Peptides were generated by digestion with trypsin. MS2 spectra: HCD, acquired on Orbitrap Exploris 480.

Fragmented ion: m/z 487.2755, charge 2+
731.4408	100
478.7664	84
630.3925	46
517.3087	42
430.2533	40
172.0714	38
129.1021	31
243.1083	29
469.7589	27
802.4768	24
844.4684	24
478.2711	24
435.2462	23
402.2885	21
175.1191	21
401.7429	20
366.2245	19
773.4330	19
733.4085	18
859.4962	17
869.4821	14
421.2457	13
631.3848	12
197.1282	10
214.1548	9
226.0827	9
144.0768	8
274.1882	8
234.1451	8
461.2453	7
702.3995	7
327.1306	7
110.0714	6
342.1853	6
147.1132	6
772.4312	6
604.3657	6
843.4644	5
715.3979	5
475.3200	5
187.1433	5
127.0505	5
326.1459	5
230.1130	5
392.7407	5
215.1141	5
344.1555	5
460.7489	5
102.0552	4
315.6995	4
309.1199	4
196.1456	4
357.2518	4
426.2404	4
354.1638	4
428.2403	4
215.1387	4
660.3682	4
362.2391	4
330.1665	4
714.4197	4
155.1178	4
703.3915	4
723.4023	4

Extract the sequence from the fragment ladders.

Precursor m/z 487.2755 at 2+ works out to 972.536 Da neutral mass.

y series, read from the C-terminus, starting from water plus a proton (19.018):
y1 175.1191: +156.1013 = R
y2 274.1882: +99.0691 = V
y4 517.3087: +243.1205 = maybe D + K, or G + W, or R + S; order not shown
y5 630.3925: +113.0838 = L/I
y6 731.4408: +101.0483 = T
y7 802.4768: +71.0360 = A
y8 859.4962: +57.0194 = G
Remainder from the last y ion to MH+: 114.05 = N

The b series is read from the N-terminus and starts from a proton (1.007):
b2 172.0714: +171.0641 = maybe G + N; order not shown
b3 243.1083: +71.0369 = A
b4 344.1555: +101.0472 = T

So far the sequence reads NGATL[243.1205]VR, with masses in place of the unread parts. Mass does not tell L from I, so L stands for either.

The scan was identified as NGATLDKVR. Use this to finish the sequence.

DK weighs 243.122, for the gap of 243.1205.
Whole peptide: calculated 972.535 Da, measured 972.536.

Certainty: 99%
Fragment assignments: y_6 at 731.4408 | precursor-17^2 at 478.7664 | y_5 at 630.3925 | y_4 at 517.3087 | y_8^2 at 430.2533 | b_2 at 172.0714 | b_3 at 243.1083 | y_7 at 802.4768 | precursor-18^2 at 478.2711 | y_1 at 175.1191 | y_7^2 at 401.7429 | y_6^2 at 366.2245 | y_8 at 859.4962 | y_8-18^2 at 421.2457 | int. TL-18 at 197.1282 | b_3-17 at 226.0827 | a_2 at 144.0768 | y_2 at 274.1882 | b_4-17 at 327.1306 | int. TL-28 at 187.1433 | b_4-18 at 326.1459 | int. GAT at 230.1130 | y_7-18^2 at 392.7407 | a_3 at 215.1141 | b_4 at 344.1555 | y_5^2 at 315.6995 | int. TL at 215.1387 | int. TLD at 330.1665 | y_6-17 at 714.4197